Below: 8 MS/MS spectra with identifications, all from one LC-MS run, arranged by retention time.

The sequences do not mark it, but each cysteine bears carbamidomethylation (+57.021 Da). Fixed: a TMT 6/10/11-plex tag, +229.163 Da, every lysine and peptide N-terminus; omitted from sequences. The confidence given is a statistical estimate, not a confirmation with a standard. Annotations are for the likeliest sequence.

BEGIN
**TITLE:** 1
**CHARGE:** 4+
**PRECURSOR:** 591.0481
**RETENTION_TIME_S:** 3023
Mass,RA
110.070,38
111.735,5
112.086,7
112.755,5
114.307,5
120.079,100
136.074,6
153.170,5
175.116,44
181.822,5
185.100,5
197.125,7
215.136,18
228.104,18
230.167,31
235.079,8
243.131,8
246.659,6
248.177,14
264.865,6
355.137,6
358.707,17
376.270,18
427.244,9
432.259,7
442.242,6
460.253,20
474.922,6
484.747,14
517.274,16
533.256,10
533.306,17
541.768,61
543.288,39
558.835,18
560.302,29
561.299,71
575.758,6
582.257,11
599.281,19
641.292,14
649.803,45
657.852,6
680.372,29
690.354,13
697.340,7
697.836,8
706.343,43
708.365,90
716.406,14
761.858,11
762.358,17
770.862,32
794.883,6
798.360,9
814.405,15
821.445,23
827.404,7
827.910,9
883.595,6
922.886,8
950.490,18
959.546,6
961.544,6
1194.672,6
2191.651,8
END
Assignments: 175.116 = y1 +R, 560.302 = y5, 716.406 = y6 +R, 358.707 = y6(2+), 484.747 = y8(2+) +HD, 541.768 = y9(2+) +N, 599.281 = y10(2+) +D, 649.803 = y11(2+) +T, 706.343 = y12(2+) +I, 770.862 = y13(2+) +E, 827.404 = y14(2+) +L, 460.253 = b2 +ET, 561.299 = b3 +T, 708.365 = b4 +F, 821.445 = b5 +L, 950.490 = b6 +E, 814.405 = y7-NH3, 533.256 = y9-NH3(2+), 641.292 = y11-NH3(2+), 697.340 = y12-H2O(2+), 697.836 = y12-NH3(2+), 761.858 = y13-H2O(2+), 762.358 = y13-NH3(2+), 442.242 = b2-H2O, 543.288 = b3-H2O, 690.354 = b4-H2O, 432.259 = a2, 533.306 = a3, 680.372 = a4, 197.125 = internal-IT-H2O, 215.136 = internal-IT, 243.131 = internal-LE, 110.070 = imm. H, 112.086 = imm. R-NH3, 120.079 = imm. F, 230.167 = cleaved tag, 827.910 = y14(2+) iso1
Proposed peptides:
1. ETTFLEITDNHDRSQGLR | 99%

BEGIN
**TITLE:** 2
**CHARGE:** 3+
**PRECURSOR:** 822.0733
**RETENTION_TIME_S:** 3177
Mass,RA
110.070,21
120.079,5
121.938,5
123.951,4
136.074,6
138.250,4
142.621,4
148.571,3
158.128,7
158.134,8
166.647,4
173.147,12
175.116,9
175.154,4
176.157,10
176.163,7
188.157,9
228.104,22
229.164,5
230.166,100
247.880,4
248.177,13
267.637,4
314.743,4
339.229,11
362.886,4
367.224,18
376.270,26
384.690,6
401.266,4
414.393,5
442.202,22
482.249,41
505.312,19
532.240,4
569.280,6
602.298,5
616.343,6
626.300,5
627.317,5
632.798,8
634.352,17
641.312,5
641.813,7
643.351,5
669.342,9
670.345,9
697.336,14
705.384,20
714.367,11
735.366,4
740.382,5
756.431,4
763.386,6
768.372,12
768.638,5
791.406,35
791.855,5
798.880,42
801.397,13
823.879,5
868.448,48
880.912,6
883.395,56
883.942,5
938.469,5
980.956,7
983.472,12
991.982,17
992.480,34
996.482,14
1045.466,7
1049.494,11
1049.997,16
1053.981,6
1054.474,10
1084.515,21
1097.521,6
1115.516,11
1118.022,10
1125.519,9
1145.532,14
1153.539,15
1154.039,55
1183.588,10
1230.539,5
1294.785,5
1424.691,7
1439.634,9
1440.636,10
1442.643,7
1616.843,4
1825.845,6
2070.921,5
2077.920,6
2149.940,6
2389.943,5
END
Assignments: 376.270 = y1 +K, 505.312 = y2 +E, 634.352 = y3 +E, 705.384 = y4 +A, 868.448 = y5 +Y, 983.472 = y6 +D, 1084.515 = y7 +T, 1183.588 = y8 +V, 670.345 = y9(2+) +R, 791.406 = y11(2+) +LE, 991.982 = y16(2+), 1049.494 = y17(2+) +D, 367.224 = b1 +H, 482.249 = b2 +D, 569.280 = b3 +S, 626.300 = b4 +G, 697.336 = b5 +A, 768.372 = b6 +A, 384.690 = b6(2+), 883.395 = b7 +D, 442.202 = b7(2+), 996.482 = b8 +L, 1125.519 = b9 +E, 641.312 = b10(2+) +R, 798.880 = b13(2+) +VTD, 616.343 = y3-H2O, 632.798 = b10-NH3(2+), 2070.921 = b17-H2O, 339.229 = a1, 669.342 = a5, 740.382 = a6, 1097.521 = a9, 110.070 = imm. H, 136.074 = imm. Y, 230.166 = cleaved tag, 641.813 = b10(2+) iso1, 992.480 = y16(2+) iso1, 1049.997 = y17(2+) iso1
Proposed peptides:
1. HDSGAADLERVTDYAEEK | 99%

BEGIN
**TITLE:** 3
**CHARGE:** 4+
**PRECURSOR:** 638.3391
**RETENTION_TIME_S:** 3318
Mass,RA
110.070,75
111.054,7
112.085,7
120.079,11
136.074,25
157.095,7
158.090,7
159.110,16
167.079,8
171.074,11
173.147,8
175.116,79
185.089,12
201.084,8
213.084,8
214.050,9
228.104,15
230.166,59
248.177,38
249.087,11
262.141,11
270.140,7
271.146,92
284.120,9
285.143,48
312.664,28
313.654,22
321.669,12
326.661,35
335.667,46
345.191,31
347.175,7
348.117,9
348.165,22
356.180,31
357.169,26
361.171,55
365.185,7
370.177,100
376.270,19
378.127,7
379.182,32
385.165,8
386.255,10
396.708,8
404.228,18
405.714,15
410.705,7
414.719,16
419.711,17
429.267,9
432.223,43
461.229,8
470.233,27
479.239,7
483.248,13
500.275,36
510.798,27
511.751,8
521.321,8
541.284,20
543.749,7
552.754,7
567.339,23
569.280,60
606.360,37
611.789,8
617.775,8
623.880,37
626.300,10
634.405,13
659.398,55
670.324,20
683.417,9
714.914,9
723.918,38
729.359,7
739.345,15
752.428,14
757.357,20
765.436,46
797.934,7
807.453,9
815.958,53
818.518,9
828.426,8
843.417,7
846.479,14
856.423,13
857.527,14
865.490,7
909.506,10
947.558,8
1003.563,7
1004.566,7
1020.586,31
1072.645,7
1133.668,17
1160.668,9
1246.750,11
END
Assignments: 175.116 = y1 +R, 500.275 = y4 +PID, 857.527 = y5 +K, 429.267 = y5(2+), 1020.586 = y6 +Y, 510.798 = y6(2+), 1133.668 = y7 +L, 567.339 = y7(2+), 1246.750 = y8 +L, 623.880 = y8(2+), 659.398 = y9(2+) +A, 723.918 = y10(2+) +E, 345.191 = b1 +D, 432.223 = b2 +S, 569.280 = b3 +H, 285.143 = b3(2+), 670.324 = b4 +T, 335.667 = b4(2+), 757.357 = b5 +S, 379.182 = b5(2+), 856.423 = b6 +V, 479.239 = b7(2+) +T, 552.754 = b8(2+) +M[+15.9949], 158.090 = y1-NH3, 483.248 = y4-NH3, 1003.563 = y6-NH3, 714.914 = y10-H2O(2+), 326.661 = b4-H2O(2+), 739.345 = b5-H2O, 370.177 = b5-H2O(2+), 419.711 = b6-H2O(2+), 470.233 = b7-H2O(2+), 543.749 = b8-H2O(2+), 404.228 = a2, 541.284 = a3, 729.359 = a5, 828.426 = a6, 201.084 = internal-EA, 249.087 = internal-TM[+15.9949], 348.117 = internal-M[+15.9949]EA, 378.127 = internal-TM[+15.9949]E, 521.321 = internal-YK, 634.405 = internal-LYK, 683.417 = internal-KPID, 110.070 = imm. H, 112.085 = imm. R-NH3, 136.074 = imm. Y, 230.166 = cleaved tag, 1004.566 = y6-NH3 iso1
Proposed peptides:
1. DSHTSVTM[+15.9949]EALLYKPIDR | 99%

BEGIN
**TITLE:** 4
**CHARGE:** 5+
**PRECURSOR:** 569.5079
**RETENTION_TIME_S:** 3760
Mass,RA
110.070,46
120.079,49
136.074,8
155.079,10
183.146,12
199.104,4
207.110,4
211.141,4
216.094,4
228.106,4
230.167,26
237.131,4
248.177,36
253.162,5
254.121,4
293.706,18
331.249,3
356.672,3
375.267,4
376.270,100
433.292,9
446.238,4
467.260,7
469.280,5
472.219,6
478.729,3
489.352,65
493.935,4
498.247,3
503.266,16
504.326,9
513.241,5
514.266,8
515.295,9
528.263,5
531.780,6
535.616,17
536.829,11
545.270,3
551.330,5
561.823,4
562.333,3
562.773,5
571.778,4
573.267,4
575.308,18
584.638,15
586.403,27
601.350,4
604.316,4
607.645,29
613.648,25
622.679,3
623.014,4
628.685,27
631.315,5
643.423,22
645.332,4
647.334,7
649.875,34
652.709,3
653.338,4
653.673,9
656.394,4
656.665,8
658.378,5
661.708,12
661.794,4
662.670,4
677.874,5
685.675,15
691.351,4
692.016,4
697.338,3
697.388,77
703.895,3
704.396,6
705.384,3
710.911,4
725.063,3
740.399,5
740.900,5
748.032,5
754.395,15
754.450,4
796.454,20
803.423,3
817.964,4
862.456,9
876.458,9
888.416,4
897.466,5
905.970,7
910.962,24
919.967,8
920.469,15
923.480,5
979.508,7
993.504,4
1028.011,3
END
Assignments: 376.270 = y1 +K, 489.352 = y2 +L, 586.403 = y3 +P, 293.706 = y3(2+), 643.423 = y4 +G, 754.395 = b12(2+), 503.266 = b12(3+), 535.616 = b13(3+) +P, 876.458 = b14(2+) +F, 584.638 = b14(3+), 919.967 = b15(2+) +S, 613.648 = b15(3+), 993.504 = b16(2+) +F, 662.670 = b16(3+), 754.450 = y5-NH3, 910.962 = b15-H2O(2+), 1028.011 = b17-H2O(2+), 155.079 = internal-GP, 183.146 = internal-PL-CO, 211.141 = internal-PL, 216.094 = internal-SQ, 237.131 = internal-VH, 110.070 = imm. H, 120.079 = imm. F, 230.167 = cleaved tag, 920.469 = b15(2+) iso1
Proposed peptides:
1. IRGAALDVHESEPFSFSQGPLK | 90%

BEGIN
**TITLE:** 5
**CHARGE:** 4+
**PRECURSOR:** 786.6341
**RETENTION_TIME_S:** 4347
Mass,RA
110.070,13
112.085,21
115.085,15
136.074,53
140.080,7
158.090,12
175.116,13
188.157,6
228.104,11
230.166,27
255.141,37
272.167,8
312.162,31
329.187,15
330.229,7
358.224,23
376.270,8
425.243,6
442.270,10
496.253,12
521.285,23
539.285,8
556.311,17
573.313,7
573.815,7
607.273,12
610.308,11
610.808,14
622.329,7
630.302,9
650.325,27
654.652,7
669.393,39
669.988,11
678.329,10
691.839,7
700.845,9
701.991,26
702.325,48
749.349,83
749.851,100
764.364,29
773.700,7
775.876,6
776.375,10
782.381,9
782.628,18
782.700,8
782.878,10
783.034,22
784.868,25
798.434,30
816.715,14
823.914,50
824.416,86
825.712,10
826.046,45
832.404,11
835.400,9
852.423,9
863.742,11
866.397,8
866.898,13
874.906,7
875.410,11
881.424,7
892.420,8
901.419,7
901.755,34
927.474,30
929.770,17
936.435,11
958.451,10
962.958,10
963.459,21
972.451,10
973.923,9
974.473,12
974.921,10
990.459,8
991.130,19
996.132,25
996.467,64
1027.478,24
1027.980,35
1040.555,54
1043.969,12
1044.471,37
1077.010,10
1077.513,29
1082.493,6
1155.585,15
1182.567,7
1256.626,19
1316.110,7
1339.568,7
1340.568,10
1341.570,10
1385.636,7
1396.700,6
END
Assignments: 175.116 = y1 +R, 272.167 = y2 +P, 329.187 = y3 +G, 442.270 = y4 +L, 556.311 = y5 +N, 669.393 = y6 +L, 798.434 = y7 +E, 927.474 = y8 +E, 1040.555 = y9 +L, 1155.585 = y10 +D, 1256.626 = y11 +T, 823.914 = y14(2+) +AYR, 881.424 = y15(2+) +D, 962.958 = y16(2+) +Y, 1027.478 = y17(2+) +E, 1077.010 = y18(2+) +V, 358.224 = b1 +Q, 521.285 = b2 +Y, 650.325 = b3 +E, 764.364 = b4 +N, 835.400 = b5 +A, 496.253 = b6(2+) +R, 610.308 = b8(2+) +VE, 691.839 = b9(2+) +Y, 749.349 = b10(2+) +D, 784.868 = b11(2+) +A, 866.397 = b12(2+) +Y, 701.991 = b15(3+) +RTD, 782.700 = b17(3+) +LE, 825.712 = b18(3+) +E, 901.419 = b20(3+) +LN, 158.090 = y1-NH3, 255.141 = y2-NH3, 312.162 = y3-NH3, 425.243 = y4-NH3, 539.285 = y5-NH3, 974.473 = b6-NH3, 1043.969 = b15-NH3(2+), 330.229 = a1, 622.329 = a3, 782.381 = p-NH3(4+), 112.085 = imm. R-NH3, 136.074 = imm. Y, 230.166 = cleaved tag, 610.808 = b8(2+) iso1, 702.325 = b15(3+) iso1, 749.851 = b10(2+) iso1, 782.628 = p-NH3(4+) iso1, 782.878 = p-NH3(4+) iso2, 824.416 = y14(2+) iso1, 866.898 = b12(2+) iso1, 963.459 = y16(2+) iso1, 1027.980 = y17(2+) iso1
Proposed peptides:
1. QYENARVEYDAYRTDLEELNLGPR | 99%

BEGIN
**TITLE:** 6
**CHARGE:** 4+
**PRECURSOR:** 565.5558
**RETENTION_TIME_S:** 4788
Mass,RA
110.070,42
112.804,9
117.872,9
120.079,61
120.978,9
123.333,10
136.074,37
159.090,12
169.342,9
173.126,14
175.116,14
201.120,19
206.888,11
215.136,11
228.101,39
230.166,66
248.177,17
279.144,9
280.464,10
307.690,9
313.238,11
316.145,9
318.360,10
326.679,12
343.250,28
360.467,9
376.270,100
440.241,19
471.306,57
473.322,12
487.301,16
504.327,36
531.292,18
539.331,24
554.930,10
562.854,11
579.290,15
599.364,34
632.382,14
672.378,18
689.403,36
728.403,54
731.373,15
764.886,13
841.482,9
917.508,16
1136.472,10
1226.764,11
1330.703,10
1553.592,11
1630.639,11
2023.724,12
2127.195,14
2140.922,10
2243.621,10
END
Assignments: 376.270 = y1 +K, 504.327 = y2 +Q, 632.382 = y3 +Q, 689.403 = y4 +G, 917.508 = y6 +DL, 343.250 = b1 +L, 471.306 = b2 +Q, 599.364 = b3 +Q, 728.403 = b4 +E, 841.482 = b5 +L, 487.301 = y2-NH3, 672.378 = y4-NH3, 316.145 = internal-TVD, 230.166 = cleaved tag
Proposed peptides:
1. LQQELDDATVDLGQQK | 99%

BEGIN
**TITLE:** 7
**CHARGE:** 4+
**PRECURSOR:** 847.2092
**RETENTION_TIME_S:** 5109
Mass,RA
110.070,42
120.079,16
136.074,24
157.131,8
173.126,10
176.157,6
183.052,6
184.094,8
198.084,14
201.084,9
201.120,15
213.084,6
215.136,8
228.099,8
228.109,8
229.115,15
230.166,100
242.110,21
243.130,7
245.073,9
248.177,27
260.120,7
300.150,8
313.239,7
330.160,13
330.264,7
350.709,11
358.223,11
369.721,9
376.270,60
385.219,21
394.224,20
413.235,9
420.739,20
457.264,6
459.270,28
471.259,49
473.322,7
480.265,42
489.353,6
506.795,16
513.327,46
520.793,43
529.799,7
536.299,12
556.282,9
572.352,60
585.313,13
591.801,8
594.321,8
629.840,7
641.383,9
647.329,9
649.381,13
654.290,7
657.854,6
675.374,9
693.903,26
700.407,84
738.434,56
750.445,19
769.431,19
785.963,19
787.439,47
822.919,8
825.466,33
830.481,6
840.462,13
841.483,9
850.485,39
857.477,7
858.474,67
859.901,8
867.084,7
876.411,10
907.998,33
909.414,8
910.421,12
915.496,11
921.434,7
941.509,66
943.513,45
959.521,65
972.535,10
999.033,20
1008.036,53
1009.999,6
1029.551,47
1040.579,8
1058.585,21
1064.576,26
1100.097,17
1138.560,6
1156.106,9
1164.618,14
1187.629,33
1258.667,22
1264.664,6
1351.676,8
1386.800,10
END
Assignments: 376.270 = y1 +K, 513.327 = y2 +H, 641.383 = y3 +Q, 738.434 = y4 +P, 369.721 = y4(2+), 825.466 = y5 +S, 413.235 = y5(2+), 972.535 = y6 +F, 1029.551 = y7 +G, 1386.800 = y8 +K, 693.903 = y8(2+), 750.445 = y9(2+) +I, 785.963 = y10(2+) +A, 850.485 = y11(2+) +E, 907.998 = y12(2+) +D, 943.513 = y13(2+) +A, 1008.036 = y14(2+) +E, 1064.576 = y15(2+) +I, 1100.097 = y16(2+) +A, 1164.618 = y17(2+) +E, 1264.664 = y19(2+) +TV, 358.223 = b1 +Q, 459.270 = b2 +T, 572.352 = b3 +L, 700.407 = b4 +Q, 787.439 = b5 +S, 858.474 = b6 +A, 959.521 = b7 +T, 1058.585 = b8 +V, 1187.629 = b9 +E, 1258.667 = b10 +A, 841.483 = y11-H2O(2+), 999.033 = y14-H2O(2+), 1156.106 = y17-NH3(2+), 769.431 = b5-H2O, 840.462 = b6-H2O, 941.509 = b7-H2O, 1040.579 = b8-H2O, 830.481 = a6, 173.126 = internal-TV-CO, 201.084 = internal-EA, 201.120 = internal-TV, 215.136 = internal-TL, 229.115 = internal-VE, 242.110 = internal-SAT-H2O, 243.130 = internal-IE, 245.073 = internal-DE, 260.120 = internal-SAT, 300.150 = internal-VEA, 330.160 = internal-TVE, 649.381 = internal-KGFS, 110.070 = imm. H, 120.079 = imm. F, 230.166 = cleaved tag
Proposed peptides:
1. QTLQSATVEAIEADEAIKGFSPQHK | 99%

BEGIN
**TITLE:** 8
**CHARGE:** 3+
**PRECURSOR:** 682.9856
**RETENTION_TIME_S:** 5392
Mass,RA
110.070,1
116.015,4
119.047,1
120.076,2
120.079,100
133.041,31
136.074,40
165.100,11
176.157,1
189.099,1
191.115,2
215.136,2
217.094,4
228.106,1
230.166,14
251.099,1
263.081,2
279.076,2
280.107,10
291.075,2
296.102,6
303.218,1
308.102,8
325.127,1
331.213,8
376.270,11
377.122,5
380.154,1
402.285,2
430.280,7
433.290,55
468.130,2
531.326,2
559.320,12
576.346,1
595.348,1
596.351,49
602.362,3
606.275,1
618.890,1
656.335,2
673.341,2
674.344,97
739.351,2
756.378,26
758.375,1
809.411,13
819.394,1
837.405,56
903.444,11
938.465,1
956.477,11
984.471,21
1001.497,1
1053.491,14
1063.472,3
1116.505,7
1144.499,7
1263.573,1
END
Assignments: 376.270 = y1 +K, 433.290 = y2 +G, 596.351 = y3 +Y, 756.378 = y4 +C, 903.444 = y5 +F, 1063.472 = y6 +C, 331.213 = b1 +T, 430.280 = b2 +V, 559.320 = b3 +E, 674.344 = b4 +D, 837.405 = b5 +Y, 984.471 = b6 +F, 1144.499 = b7 +C, 739.351 = y4-NH3, 656.335 = b4-H2O, 819.394 = b5-H2O, 303.218 = a1, 402.285 = a2, 531.326 = a3, 809.411 = a5, 956.477 = a6, 1116.505 = a7, 280.107 = internal-FC-CO, 308.102 = internal-FC, 468.130 = internal-CFC, 120.079 = imm. F, 133.041 = imm. C(cam), 136.074 = imm. Y, 230.166 = cleaved tag
Proposed peptides:
1. TVEDYFCFCYGK | 99%

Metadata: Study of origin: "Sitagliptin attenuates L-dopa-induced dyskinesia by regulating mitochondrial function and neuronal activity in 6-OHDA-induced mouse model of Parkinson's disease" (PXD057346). The sample derives from Mus musculus. Experimental condition: run type: fraction series; material: striatum; mixed conditions: vehicle + L-dopa and sitagliptin + L-dopa; fraction: fraction 09. Protease used: trypsin. MS/MS on Orbitrap Exploris 240, fragmentation by HCD.